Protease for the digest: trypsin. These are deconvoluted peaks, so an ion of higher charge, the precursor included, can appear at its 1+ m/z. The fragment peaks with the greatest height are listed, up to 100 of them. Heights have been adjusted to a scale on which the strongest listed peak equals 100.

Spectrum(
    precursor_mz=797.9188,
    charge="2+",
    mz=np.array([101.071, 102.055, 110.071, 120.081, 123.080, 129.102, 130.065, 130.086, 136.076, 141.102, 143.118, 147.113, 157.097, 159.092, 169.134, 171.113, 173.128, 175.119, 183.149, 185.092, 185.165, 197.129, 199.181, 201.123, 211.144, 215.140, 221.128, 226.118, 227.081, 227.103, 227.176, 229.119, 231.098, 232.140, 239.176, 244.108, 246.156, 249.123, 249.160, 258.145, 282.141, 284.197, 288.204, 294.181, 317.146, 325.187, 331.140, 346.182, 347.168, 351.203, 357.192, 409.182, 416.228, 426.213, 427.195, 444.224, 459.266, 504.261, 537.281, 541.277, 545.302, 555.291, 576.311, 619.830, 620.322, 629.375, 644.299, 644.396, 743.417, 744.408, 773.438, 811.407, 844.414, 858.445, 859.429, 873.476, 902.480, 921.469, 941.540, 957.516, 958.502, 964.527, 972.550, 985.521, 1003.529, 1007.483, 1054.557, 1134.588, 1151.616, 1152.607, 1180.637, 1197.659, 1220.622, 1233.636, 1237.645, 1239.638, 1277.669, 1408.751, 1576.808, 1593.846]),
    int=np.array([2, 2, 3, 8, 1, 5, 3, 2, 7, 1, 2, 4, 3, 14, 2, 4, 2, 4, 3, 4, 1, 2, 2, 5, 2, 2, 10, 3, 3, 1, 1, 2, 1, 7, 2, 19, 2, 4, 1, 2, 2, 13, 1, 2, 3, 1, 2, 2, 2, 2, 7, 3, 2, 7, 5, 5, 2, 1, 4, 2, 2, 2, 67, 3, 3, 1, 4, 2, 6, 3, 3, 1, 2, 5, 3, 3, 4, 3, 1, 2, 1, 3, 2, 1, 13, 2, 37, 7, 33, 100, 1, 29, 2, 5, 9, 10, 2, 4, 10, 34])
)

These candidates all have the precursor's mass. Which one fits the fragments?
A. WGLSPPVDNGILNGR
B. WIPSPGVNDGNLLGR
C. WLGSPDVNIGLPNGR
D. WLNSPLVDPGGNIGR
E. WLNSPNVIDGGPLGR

It is A, WGLSPPVDNGILNGR. Ion types: b and y; matched: 17 for A, 7 for B, 12 for C, 4 for D and 4 for E.

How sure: secure
Marked peaks: 576.311 is y11++; 1054.557 is y10+; 1151.616 is y11+; 244.108 is b2+; 159.092 is Imm-W; 284.197 is int GIL; 426.213 is b4-H2O+; 357.192 is b3+; 232.140 is y2+; 1134.588 is y11-NH3+; 743.417 is y7+; 444.224 is b4+; 858.445 is y8+; 1408.751 is y14+; 175.119 is y1+; 619.830 is y12++; 620.322 is b6-H2O+; 294.181 is int PPV; 459.266 is y4+; 541.277 is b5+; 416.228 is a4+; 258.145 is int GLS; 957.516 is y9+; 346.182 is y3+; 629.375 is y6+